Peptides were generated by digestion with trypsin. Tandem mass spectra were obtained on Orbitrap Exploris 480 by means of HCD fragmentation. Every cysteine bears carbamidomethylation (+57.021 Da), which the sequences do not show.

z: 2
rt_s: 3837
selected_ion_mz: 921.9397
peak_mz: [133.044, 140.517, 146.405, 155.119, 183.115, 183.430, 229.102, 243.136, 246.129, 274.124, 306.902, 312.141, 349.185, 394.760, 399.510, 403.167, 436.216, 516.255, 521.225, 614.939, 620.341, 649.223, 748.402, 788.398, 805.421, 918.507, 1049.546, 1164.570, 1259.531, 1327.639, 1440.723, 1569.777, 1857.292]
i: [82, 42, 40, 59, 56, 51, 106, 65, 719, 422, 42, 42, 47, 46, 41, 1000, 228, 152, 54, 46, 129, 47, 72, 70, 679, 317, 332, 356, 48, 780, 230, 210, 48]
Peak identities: y3 = 349.185, y4 = 436.216, y6 = 620.341, y7 = 748.402, y8 = 805.421, y9 = 918.507, y10 = 1049.546, y11 = 1164.570, y12 = 1327.639, y13 = 1440.723, y14 = 1569.777, b2 = 274.124, b3 = 403.167, b4 = 516.255, y8-17 = 788.398, a1 = 133.044, a2 = 246.129, int(LE) = 243.136, int(EIYD) = 521.225
Possible sequences:
* CLEIYDMIGQAISSSR, firm
PTMs: only the fixed ones; Calculated monoisotopic mass: 1841.8652 Da; Precursor mass error: -0.2 ppm; Cleavages seen: 11 of 15; Measured neutral mass: 1841.865 Da; Order taken from the database: C1-L2, A11-I12, S14-R16